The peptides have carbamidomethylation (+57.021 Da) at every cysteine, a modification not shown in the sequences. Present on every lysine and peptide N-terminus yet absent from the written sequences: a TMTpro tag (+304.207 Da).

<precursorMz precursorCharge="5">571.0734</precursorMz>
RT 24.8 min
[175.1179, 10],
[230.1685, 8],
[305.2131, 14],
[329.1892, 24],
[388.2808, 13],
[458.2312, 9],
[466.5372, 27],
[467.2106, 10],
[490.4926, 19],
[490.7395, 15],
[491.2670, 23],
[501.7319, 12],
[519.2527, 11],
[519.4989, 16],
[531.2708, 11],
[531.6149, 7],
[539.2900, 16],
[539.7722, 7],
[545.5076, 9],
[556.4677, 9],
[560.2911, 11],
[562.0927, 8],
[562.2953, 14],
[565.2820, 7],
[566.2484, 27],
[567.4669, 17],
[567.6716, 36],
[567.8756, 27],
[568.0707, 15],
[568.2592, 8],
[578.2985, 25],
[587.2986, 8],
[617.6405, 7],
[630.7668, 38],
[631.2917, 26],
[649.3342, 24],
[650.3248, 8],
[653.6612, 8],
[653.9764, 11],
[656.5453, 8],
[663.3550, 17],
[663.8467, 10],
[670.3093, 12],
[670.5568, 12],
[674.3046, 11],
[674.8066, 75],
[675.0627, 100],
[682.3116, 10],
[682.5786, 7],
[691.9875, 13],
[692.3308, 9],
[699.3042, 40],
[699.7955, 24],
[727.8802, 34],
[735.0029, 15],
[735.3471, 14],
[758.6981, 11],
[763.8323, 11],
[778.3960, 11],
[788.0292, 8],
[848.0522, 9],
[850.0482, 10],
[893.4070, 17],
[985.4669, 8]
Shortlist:
1. GESAEDKEHEEGRDSEEGPR | 0.99
Mods: only the fixed ones
Elemental formula: C103[13C]14H185N31[15N]4O47
Monoisotopic mass: 2850.3513 Da
Intensity explained: 49%
Source protein: Hepatoma-derived growth factor-related protein 2 (HDGFL2, Q7Z4V5)
Position in protein: 611-630
Organism: Homo sapiens
Neutral mass: 2850.331 Da
Ion assignments: y1 (175.1179), y3 (329.1892), y4 (458.2312), y6 (674.3046), y9(2+) (501.7319), y10(2+) (566.2484), y11(2+) (630.7668), y12(2+) (699.3042), y12(3+) (466.5372), y13(2+) (763.8323), y14(3+) (653.6612), y15(3+) (691.9875), y16(3+) (735.0029), y17(3+) (758.6981), b2 (491.2670), b3 (578.2985), b4 (649.3342), b5 (778.3960), b6 (893.4070), b7(2+) (663.3550), b8(2+) (727.8802), b9(3+) (531.2708), b3-H2O (560.2911), precursor-H2O(5+) (567.4669), precursor-NH3(5+) (567.6716), cleaved tag (305.2131), precursor-NH3(5+) iso1 (567.8756), precursor-NH3(5+) iso2 (568.0707)

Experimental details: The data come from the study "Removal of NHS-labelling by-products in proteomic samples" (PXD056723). Organisms in this study: Homo sapiens and Bos taurus. Sample conditions: strain: Expi293; material: cell line tryptic peptides; treatment: Tris quench. The digestion used trypsin. Which instrument and fragmentation? Orbitrap Ascend and HCD.